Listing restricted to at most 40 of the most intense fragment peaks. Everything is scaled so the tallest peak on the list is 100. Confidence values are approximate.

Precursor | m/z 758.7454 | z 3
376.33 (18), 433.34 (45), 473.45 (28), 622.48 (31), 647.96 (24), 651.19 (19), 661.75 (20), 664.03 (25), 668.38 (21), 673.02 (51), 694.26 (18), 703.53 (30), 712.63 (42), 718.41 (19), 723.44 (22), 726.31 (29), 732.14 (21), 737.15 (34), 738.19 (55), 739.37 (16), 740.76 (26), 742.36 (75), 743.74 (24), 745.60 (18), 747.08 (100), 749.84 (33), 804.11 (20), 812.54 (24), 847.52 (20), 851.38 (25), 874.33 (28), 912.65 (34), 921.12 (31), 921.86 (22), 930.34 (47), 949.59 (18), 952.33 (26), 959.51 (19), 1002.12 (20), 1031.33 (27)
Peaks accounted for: [(376.33, "y(1) +K[+229.1629]"), (433.34, "y(2) +G"), (651.19, "y(3) +W[+31.9898]"), (738.19, "y(4) +S"), (851.38, "y(5) +L"), (952.33, "y(6) +T"), (622.48, "y(9)++ +PGH"), (673.02, "y(10)++ +T"), (804.11, "y(12)++ +FD"), (668.38, "b(4)"), (930.34, "b(6) +FD"), (1031.33, "b(7) +T"), (661.75, "b(10)++ +PGH"), (712.63, "b(11)++ +T"), (812.54, "b(13)++ +LS"), (921.12, "b(14)++ +W[+31.9898]"), (739.37, "y(4) M+1")]
Candidate: [+229.1629]-VLPEFDTPGHTLSW[+31.9898]GK[+229.1629] [fairly high]
Chemical formula: C99[13C]8H162N22[15N]2O30; Mass error: +2.0 ppm; Bonds covered: 9 of 15; Protein: Beta-hexosaminidase subunit beta (HEXB, P07686); Precursor neutral mass: 2273.214 Da; Order taken from the database: V1-E4, F5-D6, P8-H10

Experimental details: Species sampled: Homo sapiens. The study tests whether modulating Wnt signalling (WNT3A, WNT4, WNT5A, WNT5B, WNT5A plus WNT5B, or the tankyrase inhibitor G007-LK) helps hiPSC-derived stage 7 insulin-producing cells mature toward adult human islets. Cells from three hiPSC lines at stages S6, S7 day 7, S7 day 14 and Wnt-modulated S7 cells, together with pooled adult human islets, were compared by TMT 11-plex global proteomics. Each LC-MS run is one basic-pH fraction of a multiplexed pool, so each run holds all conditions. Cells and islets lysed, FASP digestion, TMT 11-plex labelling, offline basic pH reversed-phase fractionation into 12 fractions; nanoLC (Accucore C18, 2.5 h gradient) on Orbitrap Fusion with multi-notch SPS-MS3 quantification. Sample conditions: run type: fraction series; material: hiPSC-derived pancreatic endocrine cells and adult pancreatic islets (mixed in TMT pool); extract: basic pH reversed-phase peptide fraction. Digestion enzyme: trypsin. MS/MS on Orbitrap Fusion, fragmentation by CID. Expect fragment mass errors of up to 0.5 m/z.